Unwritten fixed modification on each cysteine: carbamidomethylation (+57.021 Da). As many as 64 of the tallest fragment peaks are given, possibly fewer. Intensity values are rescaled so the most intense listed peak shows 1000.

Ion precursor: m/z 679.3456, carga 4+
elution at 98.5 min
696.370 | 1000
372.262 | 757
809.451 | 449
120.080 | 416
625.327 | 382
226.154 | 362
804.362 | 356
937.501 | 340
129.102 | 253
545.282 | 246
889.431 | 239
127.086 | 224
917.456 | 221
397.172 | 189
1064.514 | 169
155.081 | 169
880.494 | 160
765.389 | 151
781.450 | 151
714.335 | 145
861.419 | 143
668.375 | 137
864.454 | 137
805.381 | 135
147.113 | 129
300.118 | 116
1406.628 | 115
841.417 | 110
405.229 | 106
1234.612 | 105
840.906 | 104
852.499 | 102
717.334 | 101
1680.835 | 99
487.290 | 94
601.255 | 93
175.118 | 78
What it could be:
- ERIPEALAGPPSDFGLFLSDDDPKK [99%]
PTMs: none | Precursor error: -2.4 ppm | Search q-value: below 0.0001 | Observed mass: 2713.353 Da | Residues whose order the peaks leave open: E1-E5, P11-F14, G15-L16, P23-K24
Annotation: 120.080 (imm F), 127.086 (internal GP-CO), 129.102 (y1-H2O), 147.113 (y1), 155.081 (internal GP), 226.154 (internal PK), 300.118 (internal PSD), 372.262 (y3), 397.172 (internal PPSD), 405.229 (b7++), 487.290 (y4), 625.327 (b5), 668.375 (a6), 696.370 (b6), 717.334 (y6), 781.450 (a7), 804.362 (y7), 809.451 (b7), 840.906 (y15++), 880.494 (b8), 889.431 (y16++), 917.456 (y8), 937.501 (b9), 1064.514 (y9), 1234.612 (y11), 1680.835 (y15)

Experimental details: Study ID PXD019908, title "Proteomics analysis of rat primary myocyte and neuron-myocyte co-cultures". The material is from Rattus norvegicus. The protease here was trypsin. Instrument for these spectra: Q Exactive.